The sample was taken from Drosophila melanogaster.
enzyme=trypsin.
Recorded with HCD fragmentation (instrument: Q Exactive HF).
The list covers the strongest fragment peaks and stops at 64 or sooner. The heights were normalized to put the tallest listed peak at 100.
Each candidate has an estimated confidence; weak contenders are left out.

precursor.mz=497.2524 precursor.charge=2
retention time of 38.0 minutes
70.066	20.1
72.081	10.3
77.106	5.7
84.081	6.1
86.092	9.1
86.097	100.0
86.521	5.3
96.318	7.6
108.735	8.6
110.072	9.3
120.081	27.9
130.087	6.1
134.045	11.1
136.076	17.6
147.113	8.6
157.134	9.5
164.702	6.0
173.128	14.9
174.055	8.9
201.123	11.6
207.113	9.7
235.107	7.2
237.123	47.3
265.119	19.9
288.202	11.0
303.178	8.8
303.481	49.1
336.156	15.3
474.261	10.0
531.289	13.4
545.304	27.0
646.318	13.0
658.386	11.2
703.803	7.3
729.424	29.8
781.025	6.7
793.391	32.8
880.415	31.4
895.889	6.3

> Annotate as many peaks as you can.
303.178 is y2+, 531.289 is y4+, 646.318 is y5+, 793.391 is y6+, 880.415 is y7+, 201.123 is b2+, 173.128 is a2+, 72.081 is immonium V, 86.097 is immonium L/I, 120.081 is immonium F

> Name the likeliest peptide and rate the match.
{"ISFDEVQR": "99%"}

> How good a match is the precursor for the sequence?
m/z calculated: 497.2536. Resulting error: -2.5 ppm.

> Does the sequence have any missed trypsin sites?
No missed sites.

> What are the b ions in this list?
b2.

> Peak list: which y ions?
y2, y4, y5, y6 and y7.